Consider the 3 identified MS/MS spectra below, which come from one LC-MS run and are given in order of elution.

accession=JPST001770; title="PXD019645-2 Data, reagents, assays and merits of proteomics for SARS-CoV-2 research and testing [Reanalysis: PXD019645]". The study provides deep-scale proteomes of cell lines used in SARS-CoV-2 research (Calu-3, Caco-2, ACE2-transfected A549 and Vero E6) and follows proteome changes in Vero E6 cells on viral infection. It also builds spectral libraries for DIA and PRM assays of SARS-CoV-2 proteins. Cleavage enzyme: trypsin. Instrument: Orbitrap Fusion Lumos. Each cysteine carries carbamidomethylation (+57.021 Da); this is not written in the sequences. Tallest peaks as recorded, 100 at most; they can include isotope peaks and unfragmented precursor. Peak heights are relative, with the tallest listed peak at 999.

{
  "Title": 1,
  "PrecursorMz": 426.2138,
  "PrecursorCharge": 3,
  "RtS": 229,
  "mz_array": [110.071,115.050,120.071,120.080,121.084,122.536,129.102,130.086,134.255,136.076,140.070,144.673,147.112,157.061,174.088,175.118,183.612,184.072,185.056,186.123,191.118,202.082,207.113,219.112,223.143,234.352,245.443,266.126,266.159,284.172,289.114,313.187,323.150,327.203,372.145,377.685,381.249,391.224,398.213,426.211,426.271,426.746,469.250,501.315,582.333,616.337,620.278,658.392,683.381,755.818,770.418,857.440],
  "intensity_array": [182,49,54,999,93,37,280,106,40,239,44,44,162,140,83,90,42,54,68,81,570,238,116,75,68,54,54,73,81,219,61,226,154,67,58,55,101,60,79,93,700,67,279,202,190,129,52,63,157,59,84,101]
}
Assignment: AFSNSSTLANHK (prob. 99%)
Chemical formula: C54H85N17O19 | Calculated monoisotopic mass: 1275.6208 Da | Precursor mass error: -0.9 ppm | Precursor neutral mass: 1275.620 Da | Order taken from the database: A1-F2, S3-N4
Peak annotations:
147.112: y1
284.172: y2
398.213: y3
469.250: y4
582.333: y5
683.381: y6
770.418: y7
857.440: y8
219.112: b2
129.102: y1-H2O
130.086: y1-NH3
266.159: y2-H2O
191.118: a2
426.211: precursor³⁺
174.088: int. SN-CO
184.072: int. SN-H2O
202.082: int. SN
289.114: int. SNS
110.071: imm H
120.080: imm F
121.084: imm F M+1

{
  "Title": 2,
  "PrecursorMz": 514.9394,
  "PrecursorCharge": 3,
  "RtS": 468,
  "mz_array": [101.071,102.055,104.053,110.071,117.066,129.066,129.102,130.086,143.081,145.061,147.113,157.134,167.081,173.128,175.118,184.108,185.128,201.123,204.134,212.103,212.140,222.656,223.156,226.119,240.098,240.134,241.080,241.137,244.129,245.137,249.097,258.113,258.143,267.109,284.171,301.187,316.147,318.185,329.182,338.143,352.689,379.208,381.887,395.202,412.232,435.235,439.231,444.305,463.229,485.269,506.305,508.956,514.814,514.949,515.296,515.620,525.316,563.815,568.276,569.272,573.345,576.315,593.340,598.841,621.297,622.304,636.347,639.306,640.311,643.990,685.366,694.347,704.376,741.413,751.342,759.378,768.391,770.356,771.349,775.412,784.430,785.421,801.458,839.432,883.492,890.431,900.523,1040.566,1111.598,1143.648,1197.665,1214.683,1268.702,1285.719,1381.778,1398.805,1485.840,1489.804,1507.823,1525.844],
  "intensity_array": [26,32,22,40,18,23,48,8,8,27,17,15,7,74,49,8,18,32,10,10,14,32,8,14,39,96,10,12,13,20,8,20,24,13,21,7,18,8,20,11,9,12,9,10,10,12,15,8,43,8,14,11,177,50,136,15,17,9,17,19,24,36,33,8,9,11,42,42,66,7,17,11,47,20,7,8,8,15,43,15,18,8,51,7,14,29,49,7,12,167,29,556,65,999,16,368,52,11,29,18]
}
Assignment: [-17.0265]-QTIHLQADQLQHK (prob. 90%)
Chemical formula: C67H107N21O21 | Calculated monoisotopic mass: 1541.7950 Da | Precursor mass error: +0.9 ppm | Precursor neutral mass: 1541.796 Da | Order taken from the database: Q1-H4
Peak annotations:
147.113: y1
284.171: y2
412.232: y3
525.316: y4
768.391: y6
839.432: y7
463.229: b4
576.315: b5
704.376: b6
352.689: b6²⁺
775.412: b7
890.431: b8
129.102: y1-H2O
130.086: y1-NH3
395.202: y3-NH3
636.347: y5-NH3
379.208: b7-H2O²⁺
435.235: a4
101.071: imm Q
110.071: imm H

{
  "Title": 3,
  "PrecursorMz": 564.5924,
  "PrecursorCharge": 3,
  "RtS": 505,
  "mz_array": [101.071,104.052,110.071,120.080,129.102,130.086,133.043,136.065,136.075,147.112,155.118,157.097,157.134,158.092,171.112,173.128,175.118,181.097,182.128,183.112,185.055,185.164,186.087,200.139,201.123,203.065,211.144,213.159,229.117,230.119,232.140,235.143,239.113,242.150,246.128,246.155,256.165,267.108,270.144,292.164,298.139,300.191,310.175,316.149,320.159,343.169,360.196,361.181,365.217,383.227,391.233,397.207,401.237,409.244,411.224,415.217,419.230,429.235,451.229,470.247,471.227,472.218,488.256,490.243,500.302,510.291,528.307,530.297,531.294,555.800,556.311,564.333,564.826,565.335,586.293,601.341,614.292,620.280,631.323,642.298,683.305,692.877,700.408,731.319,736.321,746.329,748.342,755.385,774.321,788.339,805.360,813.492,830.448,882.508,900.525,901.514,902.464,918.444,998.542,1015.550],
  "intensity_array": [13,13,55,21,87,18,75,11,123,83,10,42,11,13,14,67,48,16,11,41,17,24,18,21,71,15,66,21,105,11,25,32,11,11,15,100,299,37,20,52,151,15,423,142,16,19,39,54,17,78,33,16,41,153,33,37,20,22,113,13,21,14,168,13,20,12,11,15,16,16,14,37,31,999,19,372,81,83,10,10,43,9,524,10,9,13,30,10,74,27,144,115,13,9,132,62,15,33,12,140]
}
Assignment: HELAYCLGQMQDAR (prob. 99%)
Chemical formula: C70H110N22O23S2 | Calculated monoisotopic mass: 1690.7556 Da | Precursor mass error: -0.1 ppm | Precursor neutral mass: 1690.755 Da | Order taken from the database: H1-E2, L3-A4, M10-Q11
Peak annotations:
175.118: y1
246.155: y2
361.181: y3
181.097: y3²⁺
620.280: y5
748.342: y6
805.360: y7
918.444: y8
267.108: b2
451.229: b4
614.292: b5
774.321: b6
158.092: y1-NH3
343.169: y3-H2O
471.227: y4-H2O
472.218: y4-NH3
731.319: y6-NH3
788.339: y7-NH3
239.113: a2
586.293: a5
746.329: a6
101.071: imm Q
104.052: imm M
110.071: imm H
133.043: imm C(cam)
136.075: imm Y